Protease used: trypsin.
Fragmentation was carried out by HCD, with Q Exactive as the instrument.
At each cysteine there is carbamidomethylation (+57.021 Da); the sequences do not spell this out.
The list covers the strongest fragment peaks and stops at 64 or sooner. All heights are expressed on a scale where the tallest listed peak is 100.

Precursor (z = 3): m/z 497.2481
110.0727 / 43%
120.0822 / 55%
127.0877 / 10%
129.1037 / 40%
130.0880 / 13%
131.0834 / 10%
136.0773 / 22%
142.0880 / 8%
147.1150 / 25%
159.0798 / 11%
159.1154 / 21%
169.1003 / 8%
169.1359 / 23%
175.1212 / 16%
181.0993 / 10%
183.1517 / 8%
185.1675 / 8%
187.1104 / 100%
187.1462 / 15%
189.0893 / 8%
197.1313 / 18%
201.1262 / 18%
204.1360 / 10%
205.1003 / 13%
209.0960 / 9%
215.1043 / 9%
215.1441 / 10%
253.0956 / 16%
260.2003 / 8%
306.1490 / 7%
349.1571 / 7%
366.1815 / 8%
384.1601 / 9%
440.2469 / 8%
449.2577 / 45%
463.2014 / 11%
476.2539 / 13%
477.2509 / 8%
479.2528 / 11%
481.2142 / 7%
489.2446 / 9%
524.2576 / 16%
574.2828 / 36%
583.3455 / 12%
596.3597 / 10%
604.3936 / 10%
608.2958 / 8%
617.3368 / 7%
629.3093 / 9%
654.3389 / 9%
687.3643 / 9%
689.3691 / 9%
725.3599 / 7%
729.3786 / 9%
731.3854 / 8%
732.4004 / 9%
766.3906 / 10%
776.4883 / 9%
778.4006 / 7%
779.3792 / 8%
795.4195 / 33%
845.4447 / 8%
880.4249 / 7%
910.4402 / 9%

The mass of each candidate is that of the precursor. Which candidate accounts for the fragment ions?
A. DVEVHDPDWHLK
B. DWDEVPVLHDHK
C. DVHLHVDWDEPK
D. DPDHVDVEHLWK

Selected: A, DVEVHDPDWHLK.

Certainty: near certain, 99%
Fragment matches:
147.1150 y1
260.2003 y2
583.3455 y4
795.4195 y6
910.4402 y7
524.2576 y8²⁺
215.1043 b2
129.1037 y1-H2O
130.0880 y1-NH3
778.4006 y6-NH3
629.3093 y10-H2O²⁺
187.1104 a2
366.1815 internal-EVH
110.0727 imm. H